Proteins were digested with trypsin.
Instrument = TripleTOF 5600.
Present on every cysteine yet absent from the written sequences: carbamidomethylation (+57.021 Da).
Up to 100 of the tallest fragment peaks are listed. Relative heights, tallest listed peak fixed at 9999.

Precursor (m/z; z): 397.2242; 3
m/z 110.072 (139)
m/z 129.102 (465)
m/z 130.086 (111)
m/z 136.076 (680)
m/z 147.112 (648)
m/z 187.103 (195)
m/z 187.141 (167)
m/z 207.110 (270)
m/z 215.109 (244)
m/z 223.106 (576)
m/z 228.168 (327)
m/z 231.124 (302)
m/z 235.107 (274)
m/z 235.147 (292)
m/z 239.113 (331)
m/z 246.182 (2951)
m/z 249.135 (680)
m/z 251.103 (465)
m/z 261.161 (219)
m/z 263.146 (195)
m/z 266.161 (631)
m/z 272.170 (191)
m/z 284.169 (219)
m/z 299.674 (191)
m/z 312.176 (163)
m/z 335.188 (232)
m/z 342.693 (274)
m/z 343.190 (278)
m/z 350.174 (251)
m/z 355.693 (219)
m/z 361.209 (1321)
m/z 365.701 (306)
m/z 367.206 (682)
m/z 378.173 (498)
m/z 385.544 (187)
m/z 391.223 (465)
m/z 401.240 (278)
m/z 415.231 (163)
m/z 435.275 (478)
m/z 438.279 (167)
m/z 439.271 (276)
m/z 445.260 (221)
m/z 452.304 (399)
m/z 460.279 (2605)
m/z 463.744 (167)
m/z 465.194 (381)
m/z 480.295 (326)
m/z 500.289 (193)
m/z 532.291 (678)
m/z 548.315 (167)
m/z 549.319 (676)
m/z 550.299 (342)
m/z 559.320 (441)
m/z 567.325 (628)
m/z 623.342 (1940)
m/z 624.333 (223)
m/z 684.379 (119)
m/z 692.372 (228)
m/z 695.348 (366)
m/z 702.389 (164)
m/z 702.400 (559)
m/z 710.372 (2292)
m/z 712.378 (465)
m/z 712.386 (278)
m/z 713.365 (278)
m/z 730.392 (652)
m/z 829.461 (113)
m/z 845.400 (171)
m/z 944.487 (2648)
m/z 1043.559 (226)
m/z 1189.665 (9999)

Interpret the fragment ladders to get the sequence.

The 3+ precursor ion, m/z 397.2242, has neutral mass 1188.651 Da.

Take water plus a proton (19.018) as the start and read the y series from the C-terminus:
y1 147.112: +128.094 = K
y2 246.182: +99.070 = V
y3 361.209: +115.027 = D
y4 460.279: +99.070 = V
y5 623.342: +163.063 = Y
y6 710.372: +87.030 = S
From the final y ion to the full peptide (MH+): 479.29 = an unread stretch

From a start of one proton (1.007), the b ions read from the N-terminal end:
b2 266.161: +265.154 = perhaps H + K (order unknown)
b3 367.206: +101.045 = T
b4 480.295: +113.089 = L/I
b5 567.325: +87.030 = S
b6 730.392: +163.067 = Y
b7 829.461: +99.069 = V
b8 944.487: +115.026 = D
b9 1043.559: +99.072 = V
From: last b ion; to: whole peptide (MH+ - H2O); difference: 128.09 = K

Together the steps give (265.154 Da)TLSYVDVK, with each open stretch written as its mass. L stands for leucine or isoleucine, which have the same mass.

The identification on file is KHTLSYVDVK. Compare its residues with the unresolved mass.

The gap of 265.154 is KH, calculated 265.154.
Peptide mass: 1188.650 Da (calculated).

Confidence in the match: 99%
What each peak is: 147.11 is y1+ +K, 246.18 is y2+ +V, 361.21 is y3+ +D, 460.28 is y4+ +V, 623.34 is y5+ +Y, 312.18 is y5++, 710.37 is y6+ +S, 355.69 is y6++, 266.16 is b2+ +KH, 367.21 is b3+ +T, 480.30 is b4+ +L, 567.33 is b5+ +S, 284.17 is b5++, 730.39 is b6+ +Y, 365.70 is b6++, 829.46 is b7+ +V, 415.23 is b7++, 944.49 is b8+ +D, 1043.56 is b9+ +V, 129.10 is y1-H2O+, 130.09 is y1-NH3+, 692.37 is y6-H2O+, 249.14 is b2-NH3+, 549.32 is b5-H2O+, 550.30 is b5-NH3+, 712.38 is b6-H2O+, 713.37 is b6-NH3+, 463.74 is b8-H2O++, 702.40 is a6+, 391.22 is p-H2O+++, 1189.67 is p+, 223.11 is internal SY-CO, 239.11 is internal HT, 251.10 is internal SY, 350.17 is internal SYV, 110.07 is imm(H), 136.08 is imm(Y)